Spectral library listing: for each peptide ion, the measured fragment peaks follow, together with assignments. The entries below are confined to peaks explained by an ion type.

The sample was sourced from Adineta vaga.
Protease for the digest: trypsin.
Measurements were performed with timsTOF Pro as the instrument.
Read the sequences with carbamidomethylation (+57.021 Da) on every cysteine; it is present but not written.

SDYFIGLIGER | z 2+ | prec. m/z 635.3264
261.1597 3 = internal FI
338.1388 3 = a3
361.1834 3 = y3
366.1312 16 = b3
379.2311 2 = y7^2
474.2665 10 = y4
513.2000 7 = b4
587.3492 10 = y5
626.8107 2 = precursor-17^2
644.3726 100 = y6
757.4581 69 = y7
796.3917 3 = b7
904.5245 33 = y8
1067.5831 10 = y9
Confidence: 99%

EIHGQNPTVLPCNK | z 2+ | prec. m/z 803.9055
380.1937 9 = b3
421.1904 3 = y3
501.2144 4 = y4-17
518.2386 24 = y4
614.2971 2 = y5-17
631.3262 15 = y5
679.3126 4 = b6
928.4954 6 = y8
976.4781 2 = b9
1042.5406 2 = y9
1089.5702 10 = b10
1170.5907 1 = y10
1227.6163 2 = y11
1364.6790 15 = y12
1477.7604 4 = y13
1606.8048 100 = precursor
Confidence: 99%

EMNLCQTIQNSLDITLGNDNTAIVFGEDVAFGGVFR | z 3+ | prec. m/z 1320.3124
478.2780 16 = y4
535.3020 67 = y5
648.2485 10 = b5
650.8196 9 = y12^2
682.3707 47 = y6
753.4087 47 = y7
776.3010 14 = b6
859.3376 18 = b7-18
877.3543 14 = b7
967.5005 30 = y9
990.4308 10 = b8
1118.5062 9 = b9
1119.5060 11 = b9+i
1153.5668 42 = y11
1300.6317 32 = y12
1399.7069 27 = y13
1512.7719 11 = y14
1660.7639 19 = b14
2027.9984 11 = y19
2084.9871 87 = y20
2198.0850 54 = y21
2299.1313 100 = y22
2376.0828 39 = b21
2430.0994 40 = b22-17
2542.1758 24 = b23-18
2560.1987 67 = b23
2659.2695 31 = b24
2841.3914 29 = y27
2969.4534 19 = y28
3206.5039 12 = b29
Confidence: 98%